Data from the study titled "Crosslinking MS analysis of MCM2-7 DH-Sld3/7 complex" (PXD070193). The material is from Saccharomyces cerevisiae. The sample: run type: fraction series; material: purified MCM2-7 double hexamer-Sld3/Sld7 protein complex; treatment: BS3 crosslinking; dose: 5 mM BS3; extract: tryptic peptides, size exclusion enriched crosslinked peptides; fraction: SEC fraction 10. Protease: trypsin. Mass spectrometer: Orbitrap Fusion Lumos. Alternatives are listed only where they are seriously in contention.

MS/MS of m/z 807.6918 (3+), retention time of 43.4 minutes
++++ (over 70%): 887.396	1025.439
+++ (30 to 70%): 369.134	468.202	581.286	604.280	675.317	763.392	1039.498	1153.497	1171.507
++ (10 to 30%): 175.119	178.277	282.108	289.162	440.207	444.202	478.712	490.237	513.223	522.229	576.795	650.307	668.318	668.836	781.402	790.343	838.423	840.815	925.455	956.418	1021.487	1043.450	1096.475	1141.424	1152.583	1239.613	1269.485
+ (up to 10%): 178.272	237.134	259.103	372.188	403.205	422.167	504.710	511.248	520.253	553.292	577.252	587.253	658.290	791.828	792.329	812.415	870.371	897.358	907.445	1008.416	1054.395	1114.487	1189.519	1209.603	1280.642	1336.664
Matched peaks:
mz,ion
175.12,y1
289.16,y2
403.21,y3
490.24,y4
604.28,y5
675.32,y6
790.34,y7
887.40,y8
444.20,y8++
1054.40,y9
1141.42,y10
1269.49,y12
792.33,y15++
369.13,b3
468.20,b4
581.29,b5
668.32,b6
781.40,b7
838.42,b8
925.46,b9
1039.50,b10
520.25,b10++
1152.58,b11
576.80,b11++
1209.60,b12
1280.64,b13
587.25,y5-NH3
658.29,y6-NH3
870.37,y8-NH3
956.42,y9-H3PO4
478.71,y9-H3PO4++
1043.45,y10-H3PO4
522.23,y10-H3PO4++
1114.49,y11-H3PO4
1171.51,y12-H3PO4
650.31,b6-H2O
763.39,b7-H2O
907.45,b9-H2O
1021.49,b10-H2O
511.25,b10-H2O++
440.21,a4
553.29,a5
237.13,HV internal
259.10,GSN internal
372.19,IGSN internal
Best candidate: AC[Carbamidomethyl]HVISIGSNIGASS[Phospho]PDANSNNR
Probability: 99%
Modifications: carbamidomethylation on C2 and phosphorylation on S15; Formula: C93H154N33O39PS; Calculated monoisotopic mass: 2420.0540 Da; Mass error: -0.2 ppm; Protein's organism: Saccharomyces cerevisiae; Measured neutral mass: 2420.054 Da; Specificity: one end was not made by the enzyme; Stretches of unproven order: A1-H3